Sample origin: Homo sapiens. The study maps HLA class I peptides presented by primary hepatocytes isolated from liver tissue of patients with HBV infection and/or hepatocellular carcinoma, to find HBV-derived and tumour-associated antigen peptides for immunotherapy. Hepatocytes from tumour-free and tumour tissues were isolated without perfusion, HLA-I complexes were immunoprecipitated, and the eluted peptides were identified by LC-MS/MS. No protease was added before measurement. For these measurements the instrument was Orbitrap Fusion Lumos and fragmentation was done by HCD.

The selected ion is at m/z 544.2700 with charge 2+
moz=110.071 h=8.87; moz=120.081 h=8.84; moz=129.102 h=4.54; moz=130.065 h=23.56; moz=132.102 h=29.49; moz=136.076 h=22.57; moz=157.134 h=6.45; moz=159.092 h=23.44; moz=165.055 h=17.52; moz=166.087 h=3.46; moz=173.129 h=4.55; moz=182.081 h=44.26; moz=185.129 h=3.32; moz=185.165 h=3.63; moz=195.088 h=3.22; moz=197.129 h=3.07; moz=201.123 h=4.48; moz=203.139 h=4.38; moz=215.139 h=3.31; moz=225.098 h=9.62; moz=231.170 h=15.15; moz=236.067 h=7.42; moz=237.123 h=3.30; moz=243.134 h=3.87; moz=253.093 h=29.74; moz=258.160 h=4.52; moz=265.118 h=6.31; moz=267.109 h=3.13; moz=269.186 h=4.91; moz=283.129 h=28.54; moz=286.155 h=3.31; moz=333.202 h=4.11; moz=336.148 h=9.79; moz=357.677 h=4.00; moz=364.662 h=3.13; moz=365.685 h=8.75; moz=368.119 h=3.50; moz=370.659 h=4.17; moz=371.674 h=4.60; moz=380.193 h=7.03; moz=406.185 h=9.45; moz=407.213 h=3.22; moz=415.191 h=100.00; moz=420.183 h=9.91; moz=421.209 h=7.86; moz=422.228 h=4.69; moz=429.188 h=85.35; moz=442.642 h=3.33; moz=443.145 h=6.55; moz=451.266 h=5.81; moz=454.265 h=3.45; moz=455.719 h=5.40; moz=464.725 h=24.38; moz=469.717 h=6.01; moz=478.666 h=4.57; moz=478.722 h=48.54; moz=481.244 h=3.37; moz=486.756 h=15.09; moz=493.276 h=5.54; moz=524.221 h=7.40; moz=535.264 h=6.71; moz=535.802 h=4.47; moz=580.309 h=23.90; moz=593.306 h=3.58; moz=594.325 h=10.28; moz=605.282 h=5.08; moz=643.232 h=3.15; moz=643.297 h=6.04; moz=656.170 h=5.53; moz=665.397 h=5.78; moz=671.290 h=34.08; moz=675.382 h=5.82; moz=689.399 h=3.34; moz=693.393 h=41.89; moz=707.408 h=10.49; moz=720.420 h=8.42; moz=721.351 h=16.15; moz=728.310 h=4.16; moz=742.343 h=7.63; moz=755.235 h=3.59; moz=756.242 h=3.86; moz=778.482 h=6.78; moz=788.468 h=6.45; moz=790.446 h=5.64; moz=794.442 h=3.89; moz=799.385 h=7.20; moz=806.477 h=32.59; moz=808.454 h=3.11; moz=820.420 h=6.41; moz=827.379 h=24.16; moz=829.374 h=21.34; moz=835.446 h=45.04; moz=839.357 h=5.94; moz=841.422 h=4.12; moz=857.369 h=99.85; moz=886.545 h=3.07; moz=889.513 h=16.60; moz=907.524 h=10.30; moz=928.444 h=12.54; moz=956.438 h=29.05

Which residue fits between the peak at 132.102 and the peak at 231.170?
Difference 99.068, in line with valine (V) (residue mass 99.068).

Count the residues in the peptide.
Length: 8 residues.

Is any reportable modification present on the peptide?
No modifications to list.

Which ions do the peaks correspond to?
  132.102 y1
  231.170 y2
  720.420 y5
  835.446 y6
  486.756 y7^2+
  253.093 b2
  368.119 b3
  524.221 b4
  671.290 b5
  336.148 b5^2+
  857.369 b6
  429.188 b6^2+
  956.438 b7
  478.722 b7^2+
  839.357 b6-18
  420.183 b6-18^2+
  469.717 b7-18^2+
  225.098 a2
  643.297 a5
  829.374 a6
  928.444 a7
  535.264 parent-18^2+
  258.160 int WV-28
  286.155 int WV
  605.282 int DRFW
  110.071 H immonium
  120.081 F immonium
  159.092 W immonium

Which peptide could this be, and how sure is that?
DHDRFWVL
ID confidence: very high, 99%